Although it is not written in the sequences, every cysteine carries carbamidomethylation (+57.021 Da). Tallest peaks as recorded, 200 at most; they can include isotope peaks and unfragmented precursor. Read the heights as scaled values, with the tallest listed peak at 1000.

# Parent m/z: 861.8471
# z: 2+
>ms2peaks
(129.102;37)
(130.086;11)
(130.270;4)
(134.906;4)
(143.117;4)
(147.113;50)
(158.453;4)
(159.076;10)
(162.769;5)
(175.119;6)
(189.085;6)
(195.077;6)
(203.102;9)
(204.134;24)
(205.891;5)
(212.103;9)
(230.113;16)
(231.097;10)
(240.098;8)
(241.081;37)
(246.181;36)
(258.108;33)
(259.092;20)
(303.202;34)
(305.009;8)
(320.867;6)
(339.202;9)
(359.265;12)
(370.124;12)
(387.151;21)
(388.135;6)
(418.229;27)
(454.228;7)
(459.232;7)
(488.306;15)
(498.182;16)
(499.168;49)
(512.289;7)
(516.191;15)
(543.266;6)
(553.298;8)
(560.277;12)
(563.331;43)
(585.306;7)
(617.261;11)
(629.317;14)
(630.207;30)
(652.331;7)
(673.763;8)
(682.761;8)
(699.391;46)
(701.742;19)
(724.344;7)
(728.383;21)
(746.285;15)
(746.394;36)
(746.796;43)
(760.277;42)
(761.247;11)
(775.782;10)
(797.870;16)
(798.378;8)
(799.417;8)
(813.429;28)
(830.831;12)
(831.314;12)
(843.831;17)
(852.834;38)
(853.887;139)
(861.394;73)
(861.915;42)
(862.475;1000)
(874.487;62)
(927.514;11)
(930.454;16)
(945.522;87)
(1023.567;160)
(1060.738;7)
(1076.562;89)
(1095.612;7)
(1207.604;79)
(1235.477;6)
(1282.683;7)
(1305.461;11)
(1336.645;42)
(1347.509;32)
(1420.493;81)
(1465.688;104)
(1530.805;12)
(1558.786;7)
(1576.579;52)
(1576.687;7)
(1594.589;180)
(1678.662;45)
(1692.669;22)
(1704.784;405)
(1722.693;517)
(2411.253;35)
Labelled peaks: 147.113 = y1; 204.134 = y2; 303.202 = y3; 418.229 = y4; 746.796 = y13++; 231.097 = b2; 1305.461 = b11; 1420.493 = b12; 760.277 = b13++; 1576.579 = b14; 129.102 = y1-H2O; 130.086 = y1-NH3; 701.742 = b12-H2O++; 203.102 = a2; 852.834 = precursor-H2O++; 1722.693 = precursor
First choice: TEMEDLMSSKDDVGK, carrying a calcium ion in place of two protons (+37.947 Da) at an undetermined site (tentative, 40%)

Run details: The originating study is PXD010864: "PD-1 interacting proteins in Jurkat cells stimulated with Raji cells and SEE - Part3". The sample was taken from Homo sapiens. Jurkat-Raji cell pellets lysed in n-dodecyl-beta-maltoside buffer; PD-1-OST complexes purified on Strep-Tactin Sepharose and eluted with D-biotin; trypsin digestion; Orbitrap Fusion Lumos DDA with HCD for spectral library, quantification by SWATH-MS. Sample conditions: strain: Jurkat T cells with Raji B cells; material: cell lysate; extract: Strep-Tactin affinity purification of PD-1 complexes. Peptides were generated by digestion with trypsin. Tandem mass spectra were obtained on Orbitrap Fusion Lumos. The peak lists were processed by MaxQuant, which moves fragments of known charge to their 1+ m/z.